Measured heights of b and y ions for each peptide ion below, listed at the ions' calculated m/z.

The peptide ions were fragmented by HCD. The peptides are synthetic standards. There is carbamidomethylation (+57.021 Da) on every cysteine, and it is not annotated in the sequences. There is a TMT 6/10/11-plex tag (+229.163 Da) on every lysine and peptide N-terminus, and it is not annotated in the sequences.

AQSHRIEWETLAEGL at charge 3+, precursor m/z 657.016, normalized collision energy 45
132.102 989 y(1)
189.123 649 y(2)
301.207 430 b(1)
327.182 60 b(4)++
405.233 360 b(5)++
429.266 180 b(2)
461.775 80 b(6)++
516.298 150 b(3)
526.296 729 b(7)++
619.336 360 b(8)++
653.357 140 b(4)
683.857 999 b(9)++
734.381 350 b(10)++
790.923 80 b(11)++
1051.585 80 b(7)

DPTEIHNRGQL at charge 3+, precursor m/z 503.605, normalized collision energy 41
132.102 50 y(1)
345.197 999 b(1)
362.696 210 y(6)++
419.238 10 y(7)++
442.250 130 b(2)
461.745 20 b(6)++
473.283 70 y(4)
518.767 20 b(7)++
543.298 340 b(3)
582.810 10 y(10)++
587.326 440 y(5)
596.817 20 b(8)++
625.328 20 b(9)++
672.340 799 b(4)
689.357 30 b(10)++
724.385 519 y(6)
785.424 120 b(5)
837.469 100 y(7)
922.483 10 b(6)
966.512 40 y(8)
1067.559 20 y(9)

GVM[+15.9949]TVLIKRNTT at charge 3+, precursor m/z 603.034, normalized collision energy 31
287.192 43 b(1)
386.260 87 b(2)
491.257 22 y(4)
537.845 43 y(7)++
587.379 521 y(8)++
634.343 109 b(4)
637.903 65 y(9)++
658.922 87 b(8)++
711.421 22 y(10)++
733.412 109 b(5)
793.994 999 b(10)++
846.496 43 b(6)
848.515 22 y(5)
961.599 65 y(6)
1074.683 65 y(7)

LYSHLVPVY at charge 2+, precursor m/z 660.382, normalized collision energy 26
281.150 30 y(2)
365.708 170 b(4)++
378.202 609 y(3)
422.250 260 b(5)++
471.784 270 b(6)++
477.271 40 y(4)
506.318 20 b(2)
520.311 50 b(7)++
569.845 110 b(8)++
593.350 20 b(3)
730.409 120 b(4)
843.493 300 b(5)
942.561 999 b(6)

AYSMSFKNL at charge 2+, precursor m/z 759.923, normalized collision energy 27
301.207 639 b(1)
464.271 500 b(2)
551.303 180 b(3)
603.403 160 y(3)
637.354 789 b(7)++
682.343 280 b(4)
694.376 999 b(8)++
750.471 100 y(4)
769.375 230 b(5)
837.503 310 y(5)
916.444 120 b(6)
968.544 180 y(6)
1055.576 340 y(7)
1218.639 460 y(8)

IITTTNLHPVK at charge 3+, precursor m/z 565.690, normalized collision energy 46
286.702 30 y(3)++
343.254 629 b(1)
355.232 10 y(4)++
376.276 919 y(1)
456.338 480 b(2)
475.344 400 y(2)
557.386 370 b(3)
572.397 999 y(3)
658.434 270 b(4)
709.456 20 y(4)
759.481 280 b(5)
873.524 400 b(6)
986.608 20 b(7)